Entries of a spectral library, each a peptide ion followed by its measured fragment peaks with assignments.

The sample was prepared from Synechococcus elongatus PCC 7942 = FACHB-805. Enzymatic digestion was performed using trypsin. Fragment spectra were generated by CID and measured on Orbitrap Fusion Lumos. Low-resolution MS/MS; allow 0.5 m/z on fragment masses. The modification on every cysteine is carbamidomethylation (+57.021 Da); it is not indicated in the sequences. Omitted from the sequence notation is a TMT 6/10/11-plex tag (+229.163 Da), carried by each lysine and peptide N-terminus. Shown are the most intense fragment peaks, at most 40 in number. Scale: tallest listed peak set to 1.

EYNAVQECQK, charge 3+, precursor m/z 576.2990
258.15:0.107; 332.81:0.188 y3++
354.18:0.120 b4++; 376.32:0.889 y1
377.31:0.109 y1 13C; 388.38:0.117
397.35:0.225 y4++; 403.86:0.509 b5++
418.29:0.113; 452.46:0.312
461.39:0.666 y5++; 467.75:0.144 b6++
477.37:0.644; 478.34:0.153
504.38:0.658 y2; 505.45:0.118 y2 13C
532.46:0.637 b7++; 540.73:0.200
543.79:0.102; 559.41:0.112
566.72:0.187; 567.50:0.114
612.29:0.142 b8++; 636.40:0.110 b3
664.44:0.491 y3; 665.44:0.118 y3 13C
674.43:0.533; 675.45:0.143
707.43:0.434 b4; 708.46:0.173 b4 13C
793.46:0.364 y4; 794.50:0.155 y4 13C
806.46:1.000 b5; 807.50:0.401 b5 13C
921.64:0.212 y5; 934.53:0.376 b6
935.56:0.164 b6 13C; 993.59:0.261
994.63:0.133; 1063.59:0.170 b7
Assignment confidence: 0.99